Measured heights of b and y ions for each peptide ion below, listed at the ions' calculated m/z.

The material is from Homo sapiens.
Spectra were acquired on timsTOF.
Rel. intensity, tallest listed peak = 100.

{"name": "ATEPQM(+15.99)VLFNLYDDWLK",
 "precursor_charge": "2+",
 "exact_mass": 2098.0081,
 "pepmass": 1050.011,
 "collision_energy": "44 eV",
 "MZ": [399.187,446.276,527.246,561.303,674.281,676.330,773.350,839.393,886.434,952.477,1033.502,1066.520,1147.545,1213.589,1260.629,1326.673,1425.741,1538.720],
 "RelativeIntensity": [71,74,41,49,89,43,80,51,100,76,67,58,58,44,47,56,79,43],
 "assignment": ["b4","y3","b5","y4","b6","y5","b7","y6","b8","y7","b9","y8","b10","y9","b11","y10","y11","b13"]}

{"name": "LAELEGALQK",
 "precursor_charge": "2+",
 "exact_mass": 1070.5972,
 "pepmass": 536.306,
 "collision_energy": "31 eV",
 "MZ": [275.171,314.171,388.255,427.255,459.293,516.314,556.298,613.319,645.357,684.356,758.441,797.440,887.483,958.520],
 "RelativeIntensity": [17,35,24,17,13,36,9,5,100,7,52,12,50,36],
 "assignment": ["y2","b3","y3","b4","y4","y5","b5","b6","y6","b7","y7","b8","y8","y9"]}

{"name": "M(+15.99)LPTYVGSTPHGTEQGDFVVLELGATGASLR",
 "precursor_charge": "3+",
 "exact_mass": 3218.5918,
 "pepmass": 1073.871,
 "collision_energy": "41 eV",
 "MZ": [261.127,288.203,375.235,423.246,446.272,459.227,503.294,544.309,593.843,604.341,622.291,675.378,716.912,721.359,732.400,836.885,845.484,865.412,866.965,966.460,967.933,974.527,1010.521,1017.467,1067.001,1079.050,1087.611,1123.544,1127.577,1178.101,1186.679,1188.065,1244.607,1250.127,1273.118,1285.747,1299.661,1308.636,1423.189,1480.243,1487.683,1604.864],
 "RelativeIntensity": [49,66,43,56,19,59,40,81,31,77,44,38,45,17,60,70,43,45,41,17,100,20,42,56,87,33,57,25,28,41,23,60,49,60,26,20,40,43,62,62,21,23],
 "assignment": ["b2","y2","y3","y9++","y4","b4","y5","y11++","y12++","y6","b5","y7","y14++","b6","y8","b16++","y9","b8","y17++","b9","b18++","y10","y20++","b19++","b20++","y21++","y11","b21++","y22++","y23++","y12","b22++","b23++","y25++","b24++","y13","y26++","b25++","b28++","y29++","b14","y16"]}

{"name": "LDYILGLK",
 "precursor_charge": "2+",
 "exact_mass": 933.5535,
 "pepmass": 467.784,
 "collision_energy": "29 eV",
 "MZ": [229.118,260.197,317.218,392.182,430.302,505.266,543.386,618.350,675.371,706.450,821.477],
 "RelativeIntensity": [19,17,46,24,59,10,36,15,16,100,71],
 "assignment": ["b2","y2","y3","b3","y4","b4","y5","b5","b6","y6","y7"]}

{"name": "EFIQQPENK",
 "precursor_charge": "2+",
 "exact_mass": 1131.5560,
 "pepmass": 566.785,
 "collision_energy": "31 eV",
 "MZ": [261.156,277.118,487.251,615.310,743.368,743.372,856.452,1003.521],
 "RelativeIntensity": [70,81,56,96,51,100,71,67],
 "assignment": ["y2","b2","y4","y5","y6","b6","y7","y8"]}

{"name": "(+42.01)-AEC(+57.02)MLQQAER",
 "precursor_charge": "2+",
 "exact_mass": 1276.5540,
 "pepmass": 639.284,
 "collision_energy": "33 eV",
 "MZ": [243.098,304.162,375.199,403.128,503.257,534.169,631.316,647.253,744.400,875.440,903.370,974.407,1035.471,1164.514],
 "RelativeIntensity": [65,59,57,100,55,40,78,63,83,54,43,39,87,54],
 "assignment": ["b2","y2","y3","b3","y4","b4","y5","b5","y6","y7","b7","b8","y8","y9"]}